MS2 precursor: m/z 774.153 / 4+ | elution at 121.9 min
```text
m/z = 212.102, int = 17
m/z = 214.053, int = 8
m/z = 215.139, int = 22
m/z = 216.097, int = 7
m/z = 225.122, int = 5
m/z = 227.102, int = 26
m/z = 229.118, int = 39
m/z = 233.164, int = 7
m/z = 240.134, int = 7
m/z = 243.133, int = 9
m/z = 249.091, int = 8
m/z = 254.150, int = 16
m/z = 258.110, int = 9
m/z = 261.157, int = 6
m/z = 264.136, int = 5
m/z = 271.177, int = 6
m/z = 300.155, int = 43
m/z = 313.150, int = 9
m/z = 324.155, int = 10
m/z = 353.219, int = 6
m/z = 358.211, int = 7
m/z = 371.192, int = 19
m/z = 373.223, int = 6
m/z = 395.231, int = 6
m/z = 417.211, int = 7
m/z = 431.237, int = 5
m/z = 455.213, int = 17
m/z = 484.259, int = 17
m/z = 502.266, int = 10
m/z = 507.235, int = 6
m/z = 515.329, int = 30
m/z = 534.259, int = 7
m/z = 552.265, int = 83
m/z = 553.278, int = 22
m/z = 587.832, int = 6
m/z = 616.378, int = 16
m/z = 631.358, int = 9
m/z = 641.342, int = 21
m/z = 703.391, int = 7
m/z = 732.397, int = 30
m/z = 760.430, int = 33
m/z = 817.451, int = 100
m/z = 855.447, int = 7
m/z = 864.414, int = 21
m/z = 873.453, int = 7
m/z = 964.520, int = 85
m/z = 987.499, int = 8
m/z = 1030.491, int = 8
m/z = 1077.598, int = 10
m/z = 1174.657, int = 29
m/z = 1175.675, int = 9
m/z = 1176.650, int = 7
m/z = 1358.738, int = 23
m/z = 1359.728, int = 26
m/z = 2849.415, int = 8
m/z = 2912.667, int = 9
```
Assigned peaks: int. PN at 212.102; int. EL-CO at 215.139; int. NT at 216.097; int. EL-H2O at 225.122; int. PE at 227.102; b2 at 229.118; int. IF-CO at 233.164; int. AAP at 240.134; int. EL at 243.133; int. PVG at 254.150; int. IF at 261.157; y2-NH3 at 271.177; b3 at 300.155; int. PNT at 313.150; int. PPE at 324.155; int. PIF at 358.211; b4 at 371.192; int. PSPI at 395.231; int. PELD at 455.213; int. PVGFT at 502.266; y5 at 515.329; int. PPELD at 552.265; y12++ at 587.832; y6 at 616.378; y8 at 760.430; y9 at 817.451; y10 at 964.520; y11 at 1077.598; y12 at 1174.657; y14 at 1358.738
Interpretation: VEAAPVGFTPPELDPNTPSPIFGGSTGGLLR (fairly confident, 90%)
Modified residues: none | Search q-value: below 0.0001 | Protein: Photosystem I reaction center subunit II, chloroplastic (psaD, A5Z2K3) | Location: 62-92 | Order taken from the database: V1-E2, P5-T17, P18-S19, G24-S25, G27-R31

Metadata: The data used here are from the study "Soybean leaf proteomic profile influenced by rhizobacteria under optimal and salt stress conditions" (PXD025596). The sample material stems from Glycine max. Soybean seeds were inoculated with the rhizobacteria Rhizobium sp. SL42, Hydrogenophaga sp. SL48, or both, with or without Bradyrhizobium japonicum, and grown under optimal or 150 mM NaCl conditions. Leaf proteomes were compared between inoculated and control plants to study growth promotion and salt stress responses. Recorded for this sample: material: leaf; setting: growth chamber, vermiculite; time: 28 days after planting. Digestion of the proteins employed trypsin. Data acquired on Q Exactive HF.